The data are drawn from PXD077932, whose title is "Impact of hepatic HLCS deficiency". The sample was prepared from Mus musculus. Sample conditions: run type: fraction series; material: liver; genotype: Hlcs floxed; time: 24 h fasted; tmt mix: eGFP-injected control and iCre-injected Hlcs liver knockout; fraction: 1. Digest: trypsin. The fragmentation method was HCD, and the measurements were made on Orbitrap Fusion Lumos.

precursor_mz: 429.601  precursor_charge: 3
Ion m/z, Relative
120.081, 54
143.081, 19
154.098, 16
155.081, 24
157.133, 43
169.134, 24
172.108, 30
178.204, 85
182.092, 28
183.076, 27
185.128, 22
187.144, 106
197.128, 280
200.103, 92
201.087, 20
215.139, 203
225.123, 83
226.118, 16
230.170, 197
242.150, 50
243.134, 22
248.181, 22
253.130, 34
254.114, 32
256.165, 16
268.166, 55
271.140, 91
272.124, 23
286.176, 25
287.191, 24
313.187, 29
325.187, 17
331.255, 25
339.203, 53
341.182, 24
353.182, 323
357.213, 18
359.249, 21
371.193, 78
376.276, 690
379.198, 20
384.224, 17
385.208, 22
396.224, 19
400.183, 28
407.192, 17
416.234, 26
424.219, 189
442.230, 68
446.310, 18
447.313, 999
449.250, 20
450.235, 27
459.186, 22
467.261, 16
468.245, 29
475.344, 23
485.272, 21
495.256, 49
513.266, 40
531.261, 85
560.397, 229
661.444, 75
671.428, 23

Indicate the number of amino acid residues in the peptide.
It contains 10 residues.

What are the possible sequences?
EIQAALTLAK(tmt)
Confidence: confident

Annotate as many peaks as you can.
y1 +K(tmt) = 376.276 | y2 +A = 447.313 | y3 +L = 560.397 | y4 +T = 661.444 | b2 +EI = 243.134 | b3 +Q = 371.193 | b4 +A = 442.230 | b5 +A = 513.266 | y1-NH3 = 359.249 | b2-H2O = 225.123 | b3-H2O = 353.182 | b4-H2O = 424.219 | b5-H2O = 495.256 | a2 = 215.139 | a5 = 485.272 | AA internal = 143.081 | AL-CO internal = 157.133 | QA-CO internal = 172.108 | AL internal = 185.128 | QA internal = 200.103 | IQ internal = 242.150 | AAL internal = 256.165 | ALT-H2O internal = 268.166 | QAA internal = 271.140 | ALT internal = 286.176 | IQA internal = 313.187 | AALT internal = 357.213 | IQAA internal = 384.224 | whole tag = 230.170

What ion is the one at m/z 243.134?
The ion observed at m/z 243.134 is b2. It represents the first 2 residues (EI), charge 1+.

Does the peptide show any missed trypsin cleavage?
Zero.

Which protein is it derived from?
3-hydroxyacyl-CoA dehydrogenase type-2 (Hsd17b10, O08756), residues 70 to 79.